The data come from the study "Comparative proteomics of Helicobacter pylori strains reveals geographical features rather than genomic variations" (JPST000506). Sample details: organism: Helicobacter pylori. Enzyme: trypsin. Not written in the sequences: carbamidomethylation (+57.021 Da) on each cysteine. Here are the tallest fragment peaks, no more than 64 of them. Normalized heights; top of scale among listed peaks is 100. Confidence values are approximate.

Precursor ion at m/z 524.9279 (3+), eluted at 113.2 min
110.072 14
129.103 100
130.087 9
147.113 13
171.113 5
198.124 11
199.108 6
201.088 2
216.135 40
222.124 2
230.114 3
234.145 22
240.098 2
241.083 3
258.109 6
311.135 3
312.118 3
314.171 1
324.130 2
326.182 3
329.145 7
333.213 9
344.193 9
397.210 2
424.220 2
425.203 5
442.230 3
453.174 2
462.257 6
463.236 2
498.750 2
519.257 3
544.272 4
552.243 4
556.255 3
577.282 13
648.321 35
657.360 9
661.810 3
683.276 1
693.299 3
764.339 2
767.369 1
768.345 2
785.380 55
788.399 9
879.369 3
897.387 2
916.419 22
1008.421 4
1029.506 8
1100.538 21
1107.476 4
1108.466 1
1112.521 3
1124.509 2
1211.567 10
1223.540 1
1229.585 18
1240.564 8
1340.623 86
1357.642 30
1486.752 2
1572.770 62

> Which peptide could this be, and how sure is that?
SKQEALMHADEVSK (0.99)

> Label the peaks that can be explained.
129.103 [y1-H2O], 1340.623 [y12-NH3], 1572.770 [precursor], 785.380 [y7], 216.135 [b2], 648.321 [y6], 1357.642 [y12], 234.145 [y2], 916.419 [y8], 1100.538 [y10], 1229.585 [y11], 110.072 [immonium H], 577.282 [y5], 147.113 [y1], 198.124 [b2-H2O], 1211.567 [y11-H2O], 333.213 [y3], 130.087 [y1-NH3], 344.193 [b3], 657.360 [b6], 788.399 [b7], 1029.506 [y9], 1240.564 [b11], 329.145 [int. QEA], 462.257 [y4], 199.108 [b2-NH3], 258.109 [int. QE], 544.272 [b5], 326.182 [b3-H2O], 230.114 [int. QE-CO], 442.230 [int. QEAL], 519.257 [precursor-NH3(3+)], 661.810 [b12-NH3(2+)], 311.135 [int. QEA-H2O], 240.098 [int. QE-H2O], 463.236 [b8(2+)], 498.750 [b9(2+)], 453.174 [int. HADE], 201.088 [int. EA], 324.130 [int. HAD], 767.369 [y7-H2O], 1223.540 [b11-NH3], 314.171 [int. EAL]

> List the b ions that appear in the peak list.
b2, b3, b5, b6, b7, b8, b9 and b11.

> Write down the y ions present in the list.
y1, y2, y3, y4, y5, y6, y7, y8, y9, y10, y11 and y12.

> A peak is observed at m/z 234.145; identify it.
m/z 234.145: y2, the last 2 residues (SK), charge 1+.